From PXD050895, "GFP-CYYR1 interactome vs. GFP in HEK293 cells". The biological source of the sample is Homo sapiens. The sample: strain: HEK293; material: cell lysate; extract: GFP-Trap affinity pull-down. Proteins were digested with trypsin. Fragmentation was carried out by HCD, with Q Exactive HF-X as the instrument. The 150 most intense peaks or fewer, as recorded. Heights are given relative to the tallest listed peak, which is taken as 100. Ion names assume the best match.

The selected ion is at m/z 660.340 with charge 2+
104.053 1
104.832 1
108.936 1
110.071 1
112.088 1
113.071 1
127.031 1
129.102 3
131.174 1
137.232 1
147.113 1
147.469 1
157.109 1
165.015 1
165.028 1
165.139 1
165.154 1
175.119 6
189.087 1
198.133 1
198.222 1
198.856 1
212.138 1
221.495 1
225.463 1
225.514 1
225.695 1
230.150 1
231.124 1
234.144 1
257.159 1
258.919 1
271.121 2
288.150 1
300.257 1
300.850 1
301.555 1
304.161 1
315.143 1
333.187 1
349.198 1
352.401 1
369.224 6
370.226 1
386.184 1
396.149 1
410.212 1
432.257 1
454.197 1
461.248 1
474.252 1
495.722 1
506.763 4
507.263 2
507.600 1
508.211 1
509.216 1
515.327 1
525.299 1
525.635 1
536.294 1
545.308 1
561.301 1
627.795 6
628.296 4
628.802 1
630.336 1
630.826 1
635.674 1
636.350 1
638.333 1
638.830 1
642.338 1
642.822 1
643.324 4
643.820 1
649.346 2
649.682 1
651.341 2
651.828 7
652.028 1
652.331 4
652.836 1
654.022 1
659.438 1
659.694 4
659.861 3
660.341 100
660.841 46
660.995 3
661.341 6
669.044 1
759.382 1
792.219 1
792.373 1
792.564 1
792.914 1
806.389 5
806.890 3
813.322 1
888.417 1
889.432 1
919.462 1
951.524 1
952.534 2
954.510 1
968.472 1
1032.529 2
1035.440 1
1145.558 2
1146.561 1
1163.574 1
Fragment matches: 175.12 -> y1, 304.16 -> y2, 432.26 -> y3, 561.30 -> y4, 919.46 -> y7, 1032.53 -> y8, 288.15 -> b2, 630.34 -> b5, 759.38 -> b6, 888.42 -> b7, 1145.56 -> b9, 157.11 -> y1-18, 271.12 -> b2-17, 651.34 -> prec-18^2+, 651.83 -> prec-17^2+, 660.34 -> prec^2+, 104.05 -> Imm-M, 112.09 -> Imm-R-17, 652.33 -> prec-17^2+ 13C, 652.84 -> prec-17^2+ 13C2, 660.84 -> prec^2+ 13C, 661.34 -> prec^2+ 13C2, 1146.56 -> b9 13C
Putative IDs:
- MRLTQEEKER (confident, 99%)
Molecular formula: C53H94N18O19S | Theoretical neutral mass: 1318.6663 Da | Intensity explained: 66% | Bonds covered: 7 of 9 | From protein: Retrotransposon-derived protein PEG10 (PEG10, Q86TG7) | Position in protein: 279-288 | Organism: Homo sapiens | Measured neutral mass: 1318.665 Da | Order not shown by the fragments: M1-R2, T4-Q5